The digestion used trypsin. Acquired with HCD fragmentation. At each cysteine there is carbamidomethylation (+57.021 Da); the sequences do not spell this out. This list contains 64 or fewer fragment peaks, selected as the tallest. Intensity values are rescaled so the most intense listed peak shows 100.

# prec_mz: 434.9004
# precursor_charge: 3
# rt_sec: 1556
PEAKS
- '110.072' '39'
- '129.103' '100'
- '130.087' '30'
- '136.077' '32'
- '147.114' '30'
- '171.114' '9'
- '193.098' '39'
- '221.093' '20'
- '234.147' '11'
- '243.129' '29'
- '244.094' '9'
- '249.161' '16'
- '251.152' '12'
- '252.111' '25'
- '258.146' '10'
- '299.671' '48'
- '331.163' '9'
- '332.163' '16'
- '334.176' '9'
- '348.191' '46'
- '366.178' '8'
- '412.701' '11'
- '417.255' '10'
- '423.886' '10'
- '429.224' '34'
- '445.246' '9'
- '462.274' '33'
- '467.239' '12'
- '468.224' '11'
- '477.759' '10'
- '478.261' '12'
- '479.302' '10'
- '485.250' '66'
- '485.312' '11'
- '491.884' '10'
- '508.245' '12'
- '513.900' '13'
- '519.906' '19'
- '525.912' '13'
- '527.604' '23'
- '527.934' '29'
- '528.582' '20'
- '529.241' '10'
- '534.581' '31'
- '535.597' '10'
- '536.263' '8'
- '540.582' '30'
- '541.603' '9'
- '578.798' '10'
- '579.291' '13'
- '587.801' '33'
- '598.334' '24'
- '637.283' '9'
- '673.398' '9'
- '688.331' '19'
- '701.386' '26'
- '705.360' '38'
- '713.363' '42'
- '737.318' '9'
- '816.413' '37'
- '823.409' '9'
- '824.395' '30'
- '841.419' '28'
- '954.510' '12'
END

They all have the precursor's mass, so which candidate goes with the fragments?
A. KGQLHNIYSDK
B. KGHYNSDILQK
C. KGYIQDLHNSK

(C)
Matches among the b and y ions: 5 for A, 3 for B and 16 for C.

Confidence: confident
Peak identities:
110.072,Imm-H
129.103,y1-H2O
130.087,y1-NH3
136.077,Imm-Y
147.114,y1
193.098,GY-CO internal
221.093,GY internal
234.147,y2
243.129,y4(2+)
244.094,QD internal
251.152,LH internal
252.111,HN internal
299.671,y5(2+)
331.163,y3-NH3
332.163,b3-NH3
334.176,GYI internal
348.191,y3
366.178,DLH internal
412.701,y7-NH3(2+)
429.224,prec-NH3(3+)
445.246,b4-NH3
462.274,b4
467.239,y4-H2O
468.224,y4-NH3
477.759,y8(2+)
478.261,b8(2+)
485.250,y4
578.798,b10(2+)
579.291,y10-NH3(2+)
587.801,y10(2+)
598.334,y5
688.331,b6-NH3
705.360,b6
713.363,y6
823.409,y7-H2O
824.395,y7-NH3
841.419,y7
954.510,y8